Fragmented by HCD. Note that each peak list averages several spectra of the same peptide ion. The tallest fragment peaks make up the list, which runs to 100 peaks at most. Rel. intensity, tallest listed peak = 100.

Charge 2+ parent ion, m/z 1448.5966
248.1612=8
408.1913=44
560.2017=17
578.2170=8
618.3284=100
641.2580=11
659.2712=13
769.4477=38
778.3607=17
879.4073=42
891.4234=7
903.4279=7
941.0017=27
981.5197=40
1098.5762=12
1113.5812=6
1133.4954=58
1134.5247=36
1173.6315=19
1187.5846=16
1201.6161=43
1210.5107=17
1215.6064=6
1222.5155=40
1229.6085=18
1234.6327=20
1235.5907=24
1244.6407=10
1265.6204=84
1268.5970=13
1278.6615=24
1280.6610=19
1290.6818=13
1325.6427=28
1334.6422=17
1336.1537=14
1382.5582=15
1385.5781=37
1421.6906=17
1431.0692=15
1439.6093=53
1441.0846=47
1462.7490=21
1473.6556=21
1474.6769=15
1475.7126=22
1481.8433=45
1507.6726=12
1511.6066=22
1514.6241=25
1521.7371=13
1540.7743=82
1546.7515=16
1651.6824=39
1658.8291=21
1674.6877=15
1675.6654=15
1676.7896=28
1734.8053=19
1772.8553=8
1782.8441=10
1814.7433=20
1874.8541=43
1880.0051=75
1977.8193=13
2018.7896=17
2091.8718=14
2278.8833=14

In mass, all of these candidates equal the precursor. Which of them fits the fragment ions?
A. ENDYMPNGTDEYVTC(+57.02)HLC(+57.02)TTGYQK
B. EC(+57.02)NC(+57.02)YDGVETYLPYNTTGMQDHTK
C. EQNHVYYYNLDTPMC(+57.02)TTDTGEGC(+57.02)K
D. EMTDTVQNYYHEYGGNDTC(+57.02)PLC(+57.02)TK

(D)
Matched b and y fragment ions: 1 for A, 1 for B, 1 for C and 18 for D.

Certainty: near certain
Assignments:
618.3284	y5
1439.6093	prec-H2O^2
408.1913	y3
879.4073	y7
1222.5155	y11
1651.6824	y14
1385.5781	y12
1514.6241	y13
1511.6066	b12
1814.7433	y15
560.2017	b5-H2O
778.3607	y6
1210.5107	y20^2
1675.6654	b13 13C
1674.6877	b13
1382.5582	b11
2278.8833	b19
2091.8718	y17
659.2712	b6-H2O
1977.8193	y16
578.2170	b5
248.1612	y2